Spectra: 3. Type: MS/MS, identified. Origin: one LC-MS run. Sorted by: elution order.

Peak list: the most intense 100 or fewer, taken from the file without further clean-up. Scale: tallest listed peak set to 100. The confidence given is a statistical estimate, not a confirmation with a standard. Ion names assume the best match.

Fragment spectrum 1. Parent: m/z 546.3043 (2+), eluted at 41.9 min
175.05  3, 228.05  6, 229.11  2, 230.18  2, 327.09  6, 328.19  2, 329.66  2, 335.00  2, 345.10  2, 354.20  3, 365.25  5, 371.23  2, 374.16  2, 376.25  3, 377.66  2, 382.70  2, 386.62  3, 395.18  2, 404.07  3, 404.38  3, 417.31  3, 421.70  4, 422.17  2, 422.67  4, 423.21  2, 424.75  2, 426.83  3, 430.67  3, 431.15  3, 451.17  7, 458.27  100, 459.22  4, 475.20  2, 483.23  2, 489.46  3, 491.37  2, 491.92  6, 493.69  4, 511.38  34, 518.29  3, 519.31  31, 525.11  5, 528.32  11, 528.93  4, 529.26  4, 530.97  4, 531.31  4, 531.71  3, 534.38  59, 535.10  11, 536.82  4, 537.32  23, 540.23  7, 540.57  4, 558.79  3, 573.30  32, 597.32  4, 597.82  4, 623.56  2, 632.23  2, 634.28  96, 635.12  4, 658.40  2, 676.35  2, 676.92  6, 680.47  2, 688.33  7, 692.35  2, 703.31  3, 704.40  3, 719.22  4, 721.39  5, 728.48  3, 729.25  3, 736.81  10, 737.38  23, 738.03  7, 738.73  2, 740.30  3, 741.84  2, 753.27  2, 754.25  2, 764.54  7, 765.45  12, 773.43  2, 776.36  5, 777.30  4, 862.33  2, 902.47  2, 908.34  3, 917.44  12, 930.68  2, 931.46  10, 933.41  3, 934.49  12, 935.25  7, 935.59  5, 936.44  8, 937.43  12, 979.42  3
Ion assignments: y1 +R 175.05, y3 +PV 371.23, y4 +S 458.27, y5 +D 573.30, y6 +D 688.33, b1 +(+304.21)-V 404.38, b2 +D 519.31, b3 +D 634.28, b4 +S 721.39, b6 +PV 917.44, y3-NH3 354.20, b4-H2O 703.31, a1 376.25, a2 491.37, prec-H2O²⁺ 537.32, y4 M+1 459.22, b3 M+1 635.12
Leading candidate: (+304.21)-VDDSPVR, high
Molecular formula: C40[13C]7H79N11[15N]2O16
Share of listed intensity explained: 43%
Source protein: Putative peptidase (KY5_5229c, A0A291QFF3)
Stretches of unproven order: P5-V6

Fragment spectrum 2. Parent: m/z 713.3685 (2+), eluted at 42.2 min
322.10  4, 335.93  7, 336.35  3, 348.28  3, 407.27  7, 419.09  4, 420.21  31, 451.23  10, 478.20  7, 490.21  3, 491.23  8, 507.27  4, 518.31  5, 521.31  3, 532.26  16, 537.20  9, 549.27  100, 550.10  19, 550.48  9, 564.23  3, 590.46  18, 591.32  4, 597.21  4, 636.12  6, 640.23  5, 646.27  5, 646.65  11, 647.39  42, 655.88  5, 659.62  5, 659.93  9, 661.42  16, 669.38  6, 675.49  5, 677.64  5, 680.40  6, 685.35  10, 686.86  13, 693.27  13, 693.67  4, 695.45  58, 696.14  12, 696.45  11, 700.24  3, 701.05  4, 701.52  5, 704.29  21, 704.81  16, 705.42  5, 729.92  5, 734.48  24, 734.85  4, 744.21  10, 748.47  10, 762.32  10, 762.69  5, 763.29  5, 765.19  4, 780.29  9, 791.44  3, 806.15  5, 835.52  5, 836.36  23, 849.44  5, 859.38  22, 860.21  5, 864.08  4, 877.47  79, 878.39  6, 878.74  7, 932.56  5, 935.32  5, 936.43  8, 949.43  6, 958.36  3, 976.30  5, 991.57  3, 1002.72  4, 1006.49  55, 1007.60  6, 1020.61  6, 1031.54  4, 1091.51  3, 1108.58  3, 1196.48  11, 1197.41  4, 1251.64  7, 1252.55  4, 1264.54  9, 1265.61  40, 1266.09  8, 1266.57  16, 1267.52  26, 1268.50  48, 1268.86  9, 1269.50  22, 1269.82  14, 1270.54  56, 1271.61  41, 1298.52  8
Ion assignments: y5 549.27, y8 +ASE 836.36, y10 +AV 1006.49, b1 +(+304.21)-D 420.21, b2 +A 491.23, b3 +V 590.46, b4 +A 661.42, b5 +S 748.47, b6 +E 877.47, b8 +PG 1031.54, b10 +GY 1251.64, y5-NH3 532.26, b6-H2O 859.38, a6 849.44, prec-H2O²⁺ 704.29, y5 M+1 550.10, b3 M+1 591.32, b6-H2O M+1 860.21, b6 M+1 878.39, y10 M+1 1007.60, b10 M+1 1252.55
Leading candidate: (+304.21)-DAVASEPGGYR, high
Molecular formula: C55[13C]7H97N15[15N]2O21
Share of listed intensity explained: 36%
Source protein: Signal transduction response regulator / Tetratricopeptide repeat-containing protein (KY5_3854c, A0A291QB55)
Stretches of unproven order: P7-G8, G9-Y10

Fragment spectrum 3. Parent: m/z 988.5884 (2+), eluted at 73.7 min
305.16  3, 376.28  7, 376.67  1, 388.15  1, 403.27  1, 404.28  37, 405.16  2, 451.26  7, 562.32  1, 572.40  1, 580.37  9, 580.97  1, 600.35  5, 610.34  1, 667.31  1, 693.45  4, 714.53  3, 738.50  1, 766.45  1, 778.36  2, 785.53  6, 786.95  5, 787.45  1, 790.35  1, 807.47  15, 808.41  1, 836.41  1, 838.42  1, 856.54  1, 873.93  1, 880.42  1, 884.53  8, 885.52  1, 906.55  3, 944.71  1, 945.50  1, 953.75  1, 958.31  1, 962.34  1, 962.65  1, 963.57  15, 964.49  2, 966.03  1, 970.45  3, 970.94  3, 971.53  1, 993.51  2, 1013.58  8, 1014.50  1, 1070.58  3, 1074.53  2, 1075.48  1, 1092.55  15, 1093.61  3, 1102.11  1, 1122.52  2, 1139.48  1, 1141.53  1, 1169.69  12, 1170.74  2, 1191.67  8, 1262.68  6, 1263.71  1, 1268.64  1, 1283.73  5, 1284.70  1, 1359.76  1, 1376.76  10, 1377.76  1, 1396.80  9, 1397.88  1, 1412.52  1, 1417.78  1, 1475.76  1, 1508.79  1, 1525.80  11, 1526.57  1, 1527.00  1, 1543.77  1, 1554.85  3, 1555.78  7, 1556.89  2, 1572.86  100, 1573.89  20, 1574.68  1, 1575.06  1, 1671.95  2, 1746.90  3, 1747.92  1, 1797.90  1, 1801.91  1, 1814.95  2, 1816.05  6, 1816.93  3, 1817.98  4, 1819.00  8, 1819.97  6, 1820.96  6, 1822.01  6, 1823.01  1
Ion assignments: y1 +K(+304.21) 451.26, y2 +E 580.37, y3 +I 693.45, y4 +N 807.47, y5 +V 906.55, y6 +G 963.57, y7 +E 1092.55, y8 +V 1191.67, y9 +A 1262.68, y10 +N 1376.76, y12 +PV 1572.86, y12²⁺ 786.95, b1 +(+304.21)-V 404.28, b3 +PV 600.35, b4 +N 714.53, b5 +A 785.53, b6 +V 884.53, b7 +E 1013.58, b8 +G 1070.58, b9 +V 1169.69, b10 +N 1283.73, b11 +I 1396.80, b12 +E 1525.80, y12-H2O 1554.85, y12-NH3 1555.78, a1 376.28, b1 M+1 405.16, y4 M+1 808.41, b6 M+1 885.52, y6 M+1 964.49, b7 M+1 1014.50, y7 M+1 1093.61, b9 M+1 1170.74, y9 M+1 1263.71, b10 M+1 1284.70, y10 M+1 1377.76, b11 M+1 1397.88, y12-NH3 M+1 1556.89, y12 M+1 1573.89
Leading candidate: (+304.21)-VPVNAVEGVNIEK(+304.21), high
Molecular formula: C76[13C]14H152N18[15N]4O26
Share of listed intensity explained: 78%
Source protein: Succinate--CoA ligase [ADP-forming] subunit beta (sucC, A0A291QEH8)
Stretches of unproven order: P2-V3

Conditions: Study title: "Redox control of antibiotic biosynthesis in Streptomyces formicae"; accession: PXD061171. Biological source: Streptomyces formicae. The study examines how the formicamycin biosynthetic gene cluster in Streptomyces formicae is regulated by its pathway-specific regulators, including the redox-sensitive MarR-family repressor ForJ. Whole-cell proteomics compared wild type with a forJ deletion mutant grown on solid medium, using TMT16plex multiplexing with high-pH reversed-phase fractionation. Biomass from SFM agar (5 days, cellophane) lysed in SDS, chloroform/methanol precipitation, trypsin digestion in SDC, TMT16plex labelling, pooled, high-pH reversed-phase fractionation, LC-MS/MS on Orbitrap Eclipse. Conditions of this sample: material: whole-cell biomass; medium: SFM agar; time: 5 days growth. Proteins were digested with trypsin. Mass spectrometer: Orbitrap Eclipse. Fragmentation method: CID. Fragment tolerance: 0.5 m/z.